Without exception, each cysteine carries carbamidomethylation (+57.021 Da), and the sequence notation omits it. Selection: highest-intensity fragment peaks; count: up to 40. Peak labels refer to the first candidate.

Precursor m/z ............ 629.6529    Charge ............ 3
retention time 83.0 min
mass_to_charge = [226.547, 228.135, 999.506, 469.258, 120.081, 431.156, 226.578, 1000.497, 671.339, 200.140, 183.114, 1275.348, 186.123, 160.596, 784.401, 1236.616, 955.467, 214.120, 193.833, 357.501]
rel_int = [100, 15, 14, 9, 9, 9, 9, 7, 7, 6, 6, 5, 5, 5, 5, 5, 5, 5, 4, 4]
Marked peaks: y4 = 469.26, y6 +MA = 671.34, y7 +I = 784.40, y9 +SQ = 999.51, b2 +IN = 228.14, a2 = 200.14, F immonium = 120.08
Top candidate: INVEGFDLSQIMAHANK
Match probability: 0.90
Mods: none | Elemental formula: C82H131N23O26S | Precursor error: +0.7 ppm | Share of listed intensity explained: 28% | Organism: Fervidobacterium gondwanense | Neutral mass: 1885.937 Da | Order taken from the database: I1-N2, V3-L8, S9-Q10, M12-A13, H14-K17

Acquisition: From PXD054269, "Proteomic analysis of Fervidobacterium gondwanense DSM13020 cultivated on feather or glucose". Material from Fervidobacterium gondwanense DSM 13020 was analysed. Sample details: strain: DSM 13020; genome: CP126501. The enzyme used for digestion was trypsin. Instrument | Orbitrap Exploris 480.